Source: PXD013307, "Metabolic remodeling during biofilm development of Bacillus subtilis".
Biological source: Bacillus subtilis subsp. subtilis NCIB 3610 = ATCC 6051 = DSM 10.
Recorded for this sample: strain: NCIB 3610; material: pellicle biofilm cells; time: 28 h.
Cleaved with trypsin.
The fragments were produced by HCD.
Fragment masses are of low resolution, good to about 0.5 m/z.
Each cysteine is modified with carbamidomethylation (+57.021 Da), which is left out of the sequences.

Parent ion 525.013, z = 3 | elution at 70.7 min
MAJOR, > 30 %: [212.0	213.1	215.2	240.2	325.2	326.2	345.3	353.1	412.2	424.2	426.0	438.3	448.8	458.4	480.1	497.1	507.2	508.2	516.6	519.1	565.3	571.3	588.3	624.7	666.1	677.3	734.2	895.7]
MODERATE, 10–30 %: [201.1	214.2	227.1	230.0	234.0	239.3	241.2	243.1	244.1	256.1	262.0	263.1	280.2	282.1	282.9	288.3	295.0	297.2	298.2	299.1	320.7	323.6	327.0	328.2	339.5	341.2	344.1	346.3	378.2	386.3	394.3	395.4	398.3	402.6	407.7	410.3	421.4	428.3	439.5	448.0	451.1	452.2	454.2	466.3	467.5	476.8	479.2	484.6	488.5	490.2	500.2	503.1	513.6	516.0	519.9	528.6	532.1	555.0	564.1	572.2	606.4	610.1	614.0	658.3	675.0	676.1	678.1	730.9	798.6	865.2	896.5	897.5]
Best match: VILPAALPNILLGIR
Confidence: 99%
PTMs: none | Chemical formula: C75H133N19O17 | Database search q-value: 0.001 | Protein match: Putative aliphatic sulfonates transport permease protein SsuC (ssuC, P40401) | Residues: 190-204 | Species: Bacillus subtilis | Precursor neutral mass: 1572.017 Da | Order not fixed by the main ion series: V1-I2, P4-A6, N9-I10, I14-R15
Fragment annotation: {"213.1": "b2", "288.3": "y2", "345.3": "y3", "458.4": "y4", "519.1": "prec-H2O³⁺", "565.3": "b6", "571.3": "y5", "572.2": "y5 13C", "624.7": "y12²⁺", "798.6": "y7", "895.7": "y8", "896.5": "y8 13C"}